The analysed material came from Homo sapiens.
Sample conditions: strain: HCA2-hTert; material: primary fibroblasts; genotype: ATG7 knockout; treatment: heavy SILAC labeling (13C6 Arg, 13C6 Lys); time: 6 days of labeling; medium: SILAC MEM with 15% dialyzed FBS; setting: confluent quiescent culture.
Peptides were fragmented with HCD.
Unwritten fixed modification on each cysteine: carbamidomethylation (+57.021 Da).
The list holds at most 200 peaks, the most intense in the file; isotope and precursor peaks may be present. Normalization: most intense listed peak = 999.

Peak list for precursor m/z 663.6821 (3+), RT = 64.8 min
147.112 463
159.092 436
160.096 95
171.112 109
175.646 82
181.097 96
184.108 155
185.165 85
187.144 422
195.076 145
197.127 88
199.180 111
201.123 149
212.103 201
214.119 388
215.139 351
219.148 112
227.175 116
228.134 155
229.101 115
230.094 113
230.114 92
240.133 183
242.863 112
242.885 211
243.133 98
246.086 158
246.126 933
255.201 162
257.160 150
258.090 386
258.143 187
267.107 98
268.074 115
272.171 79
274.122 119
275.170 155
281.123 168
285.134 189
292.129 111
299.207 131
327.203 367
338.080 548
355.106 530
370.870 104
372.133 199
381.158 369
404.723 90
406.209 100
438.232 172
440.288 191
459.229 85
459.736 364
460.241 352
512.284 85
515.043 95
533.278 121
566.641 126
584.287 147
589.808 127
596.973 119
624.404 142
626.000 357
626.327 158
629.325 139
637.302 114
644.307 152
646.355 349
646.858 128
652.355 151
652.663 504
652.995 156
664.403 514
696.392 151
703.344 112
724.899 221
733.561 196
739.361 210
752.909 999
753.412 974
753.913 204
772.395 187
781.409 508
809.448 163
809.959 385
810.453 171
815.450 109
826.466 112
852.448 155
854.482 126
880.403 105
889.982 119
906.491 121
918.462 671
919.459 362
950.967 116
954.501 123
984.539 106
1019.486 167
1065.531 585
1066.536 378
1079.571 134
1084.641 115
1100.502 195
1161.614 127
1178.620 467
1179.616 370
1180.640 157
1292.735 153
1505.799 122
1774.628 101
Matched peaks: y1 at 147.112, int(GGV) at 214.119, int(IGG) at 228.134, y2-H2O at 257.160, y2-NH3 at 258.143, b2-H2O at 267.107, y2 at 275.170, int(IGGV) at 327.203, y3 at 438.232, y7++ at 459.736, y7++ isotope at 460.241, y8++ at 533.278, y9++ at 589.808, y10++ at 646.355, y10++ isotope at 646.858, y5 at 652.355, y13++ at 752.909, y13++ isotope at 753.412, y13++ 2nd isotope at 753.913, y6 at 781.409, y14++ at 809.448, b9-H2O at 906.491, y7 at 918.462, y7 isotope at 919.459, y8 at 1065.531, y8 isotope at 1066.536, y9 at 1178.620, y9 isotope at 1179.616
First choice: [Acetyl]-NQSIGGVILFHETLYQK, 99%
Elemental formula: C91H141N23O27
Matched intensity: 38%
Bond coverage: 11 of 16